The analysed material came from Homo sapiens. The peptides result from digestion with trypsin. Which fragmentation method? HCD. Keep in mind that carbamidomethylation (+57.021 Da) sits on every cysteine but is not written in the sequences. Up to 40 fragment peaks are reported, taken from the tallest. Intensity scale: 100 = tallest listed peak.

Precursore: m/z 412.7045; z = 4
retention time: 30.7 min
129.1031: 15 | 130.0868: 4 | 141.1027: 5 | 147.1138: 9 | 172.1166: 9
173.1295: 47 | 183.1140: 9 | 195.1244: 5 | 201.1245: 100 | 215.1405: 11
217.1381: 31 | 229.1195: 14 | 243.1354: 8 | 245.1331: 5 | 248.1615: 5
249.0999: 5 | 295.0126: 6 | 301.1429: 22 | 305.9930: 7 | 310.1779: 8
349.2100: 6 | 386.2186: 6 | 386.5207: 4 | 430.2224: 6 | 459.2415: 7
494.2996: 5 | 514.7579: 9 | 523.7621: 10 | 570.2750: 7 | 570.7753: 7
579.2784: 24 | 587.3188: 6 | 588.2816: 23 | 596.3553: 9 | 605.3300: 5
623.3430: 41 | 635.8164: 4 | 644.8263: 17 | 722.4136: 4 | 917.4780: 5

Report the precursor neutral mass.
The expression (m/z − 1.00728) × 4 evaluates to 1646.789 Da.

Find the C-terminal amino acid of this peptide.
K (lysine).

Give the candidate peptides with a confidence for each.
DLMLEESDKTHTTK
Confidence in the match: 99%

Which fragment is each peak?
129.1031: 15 [y1-H2O] | 130.0868: 4 [y1-NH3] | 141.1027: 5 [n/a] | 147.1138: 9 [y1] | 172.1166: 9 [n/a]
173.1295: 47 [n/a] | 183.1140: 9 [n/a] | 195.1244: 5 [n/a] | 201.1245: 100 [a2] | 215.1405: 11 [LE-CO internal]
217.1381: 31 [LM-CO internal] | 229.1195: 14 [b2] | 243.1354: 8 [LE internal] | 245.1331: 5 [LM internal] | 248.1615: 5 [y2]
249.0999: 5 [n/a] | 295.0126: 6 [n/a] | 301.1429: 22 [n/a] | 305.9930: 7 [n/a] | 310.1779: 8 [n/a]
349.2100: 6 [y3] | 386.2186: 6 [n/a] | 386.5207: 4 [n/a] | 430.2224: 6 [y11+++] | 459.2415: 7 [y8++]
494.2996: 5 [n/a] | 514.7579: 9 [y9-H2O++] | 523.7621: 10 [y9++] | 570.2750: 7 [n/a] | 570.7753: 7 [n/a]
579.2784: 24 [y10-H2O++] | 587.3188: 6 [y5] | 588.2816: 23 [y10++] | 596.3553: 9 [n/a] | 605.3300: 5 [n/a]
623.3430: 41 [n/a] | 635.8164: 4 [y11-H2O++] | 644.8263: 17 [y11++] | 722.4136: 4 [n/a] | 917.4780: 5 [y8]

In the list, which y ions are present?
y1, y2, y3, y5, y8, y9, y10 and y11.